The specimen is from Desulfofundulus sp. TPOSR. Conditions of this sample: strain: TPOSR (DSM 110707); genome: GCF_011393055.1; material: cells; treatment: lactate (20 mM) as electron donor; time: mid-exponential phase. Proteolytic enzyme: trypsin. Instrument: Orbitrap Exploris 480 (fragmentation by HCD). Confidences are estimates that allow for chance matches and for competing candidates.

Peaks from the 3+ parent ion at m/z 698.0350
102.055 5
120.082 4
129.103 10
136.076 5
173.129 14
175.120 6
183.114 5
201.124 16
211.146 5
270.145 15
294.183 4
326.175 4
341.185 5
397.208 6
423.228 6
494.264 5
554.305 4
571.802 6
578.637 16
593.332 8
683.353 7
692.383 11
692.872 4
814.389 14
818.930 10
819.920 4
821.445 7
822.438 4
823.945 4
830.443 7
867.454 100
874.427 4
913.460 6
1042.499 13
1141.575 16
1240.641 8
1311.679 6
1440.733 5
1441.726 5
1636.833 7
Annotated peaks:
m/z 175.120: y1+
m/z 554.305: y4+
m/z 683.353: y5+
m/z 814.389: y6+
m/z 913.460: y7+
m/z 1042.499: y8+
m/z 1141.575: y9+
m/z 1240.641: y10+
m/z 1311.679: y11+
m/z 1440.733: y12+
m/z 1636.833: y14+
m/z 818.930: y14++
m/z 867.454: y15++
m/z 201.124: b2+
m/z 183.114: b2-H2O+
m/z 270.145: b3-H2O+
m/z 341.185: b4-H2O+
m/z 173.129: a2+
m/z 294.183: internal-PPV
m/z 326.175: internal-PVE
m/z 397.208: internal-PVEA
m/z 423.228: internal-PPVE
m/z 494.264: internal-PPVEA
m/z 593.332: internal-PPVEAV
m/z 102.055: imm E
m/z 1441.726: y12+ M+1
Match: ISSAPPVEAVVEVMEEHLR (prob. 99%)
Modified residues: none | Calculated mass: 2091.0670 Da | Precursor error: +7.7 ppm | Matched intensity: 77% | Cleavages seen: 13 of 18 | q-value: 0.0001